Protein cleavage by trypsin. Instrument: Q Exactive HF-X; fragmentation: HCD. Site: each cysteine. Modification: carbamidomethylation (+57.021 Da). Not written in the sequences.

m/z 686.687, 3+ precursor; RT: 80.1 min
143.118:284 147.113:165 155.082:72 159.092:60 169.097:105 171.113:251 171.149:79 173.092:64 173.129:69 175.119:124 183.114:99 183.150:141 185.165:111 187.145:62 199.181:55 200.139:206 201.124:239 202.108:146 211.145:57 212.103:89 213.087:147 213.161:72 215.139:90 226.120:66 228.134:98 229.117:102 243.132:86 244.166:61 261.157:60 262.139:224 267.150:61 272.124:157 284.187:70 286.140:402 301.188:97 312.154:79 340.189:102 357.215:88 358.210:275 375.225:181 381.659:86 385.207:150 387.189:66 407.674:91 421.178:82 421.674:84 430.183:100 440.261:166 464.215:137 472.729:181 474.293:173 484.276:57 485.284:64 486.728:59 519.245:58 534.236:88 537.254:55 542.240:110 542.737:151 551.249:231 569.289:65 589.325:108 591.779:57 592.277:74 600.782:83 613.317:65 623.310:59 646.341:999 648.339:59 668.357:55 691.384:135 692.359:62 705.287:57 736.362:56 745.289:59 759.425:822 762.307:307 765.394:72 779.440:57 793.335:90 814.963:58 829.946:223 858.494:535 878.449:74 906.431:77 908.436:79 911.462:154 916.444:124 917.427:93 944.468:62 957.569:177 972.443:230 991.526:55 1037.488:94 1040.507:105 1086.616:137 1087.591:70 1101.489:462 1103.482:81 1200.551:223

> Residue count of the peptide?
Residues: 19.

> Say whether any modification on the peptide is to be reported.
Yes, the peptide carries oxidation on M4.

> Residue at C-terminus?
That is lysine (K).

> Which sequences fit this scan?
KEEM[+15.9949]GNGPIEVVLGDVLDK (firm)

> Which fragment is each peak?
int. LG-CO (143.118), y1 (147.113), int. GP (155.082), int. LG (171.113), int. PI-CO (183.150), int. VL-CO (185.165), int. EV-CO (201.124), int. PI (211.145), int. VL (213.161), int. IE-CO (215.139), int. EV (229.117), int. IE (243.132), y2 (262.139), int. GDV (272.124), int. LGD (286.140), int. PIE (340.189), y3-H2O (357.215), y3 (375.225), b7++ (381.659), int. VLGD (385.207), b3 (387.189), b8-H2O++ (421.178), b8-NH3++ (421.674), b8++ (430.183), y4 (474.293), b9++ (486.728), b10-H2O++ (542.240), b10-NH3++ (542.737), b10++ (551.249), y5 (589.325), b11-H2O++ (591.779), b11-NH3++ (592.277), b11++ (600.782), y6 (646.341), b6 (705.287), b7-NH3 (745.289), y7 (759.425), b7 (762.307), y8 (858.494), y9 (957.569), b9 (972.443), b10-CH4SO (1037.488), y10 (1086.616), b10 (1101.489), b11 (1200.551)

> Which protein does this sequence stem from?
NAD(P)-binding domain-containing protein (Esi_0087_0047, D7G863), residues 78 to 96.

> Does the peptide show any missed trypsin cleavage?
1 in total, after K1.

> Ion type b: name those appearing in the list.
b3, b6, b7, b8, b9, b10 and b11.